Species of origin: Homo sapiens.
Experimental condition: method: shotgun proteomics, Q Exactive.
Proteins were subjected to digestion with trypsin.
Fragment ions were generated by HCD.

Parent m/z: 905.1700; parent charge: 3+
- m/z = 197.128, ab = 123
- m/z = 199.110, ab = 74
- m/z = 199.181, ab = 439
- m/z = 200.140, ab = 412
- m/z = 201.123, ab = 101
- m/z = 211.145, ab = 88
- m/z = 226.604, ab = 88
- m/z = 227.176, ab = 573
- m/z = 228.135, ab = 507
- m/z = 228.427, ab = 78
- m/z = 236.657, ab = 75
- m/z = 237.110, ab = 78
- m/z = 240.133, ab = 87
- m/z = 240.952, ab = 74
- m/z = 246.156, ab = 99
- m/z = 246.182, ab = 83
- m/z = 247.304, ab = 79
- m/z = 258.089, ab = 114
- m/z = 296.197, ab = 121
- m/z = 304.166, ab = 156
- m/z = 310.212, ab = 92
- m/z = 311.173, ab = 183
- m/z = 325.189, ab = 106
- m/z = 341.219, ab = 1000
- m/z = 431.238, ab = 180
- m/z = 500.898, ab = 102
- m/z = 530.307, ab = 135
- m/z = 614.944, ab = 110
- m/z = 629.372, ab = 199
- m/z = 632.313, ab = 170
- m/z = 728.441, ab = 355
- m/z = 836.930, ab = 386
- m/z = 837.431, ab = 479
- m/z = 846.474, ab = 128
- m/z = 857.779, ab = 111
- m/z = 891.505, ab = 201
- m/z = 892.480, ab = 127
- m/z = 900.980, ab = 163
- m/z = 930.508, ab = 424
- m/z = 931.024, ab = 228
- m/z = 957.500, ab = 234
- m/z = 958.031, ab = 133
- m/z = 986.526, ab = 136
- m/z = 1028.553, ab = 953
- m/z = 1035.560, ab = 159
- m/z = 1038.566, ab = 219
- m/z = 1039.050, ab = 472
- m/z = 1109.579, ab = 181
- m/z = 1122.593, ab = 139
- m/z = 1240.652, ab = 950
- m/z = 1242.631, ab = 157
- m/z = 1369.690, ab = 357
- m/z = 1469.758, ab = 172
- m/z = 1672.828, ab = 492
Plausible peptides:
- [+43.0058]-ILNIFGVIKGFVEPDHYVVVGAQR (98%)
Calculated mass: 2712.4752 Da | Matched intensity: 53% | Source protein: Transferrin receptor protein 1 (TFRC, P02786) | Protein positions: 386-409 | Order taken from the database: I1-F5, G6-V7, G10-V12, P14-D15, G21-R24
Ions assigned: {"y4": 431.238, "y5": 530.307, "y6": 629.372, "y7": 728.441, "y8": 891.505, "y9": 1028.553, "y11": 1240.652, "y12": 1369.690, "y15": 1672.828, "y15^2": 836.930, "y16^2": 900.980, "y17^2": 957.500, "y19^2": 1035.560, "internal VGA": 228.135, "internal FGV": 304.166, "internal LNI": 341.219, "y15^2 M+1": 837.431}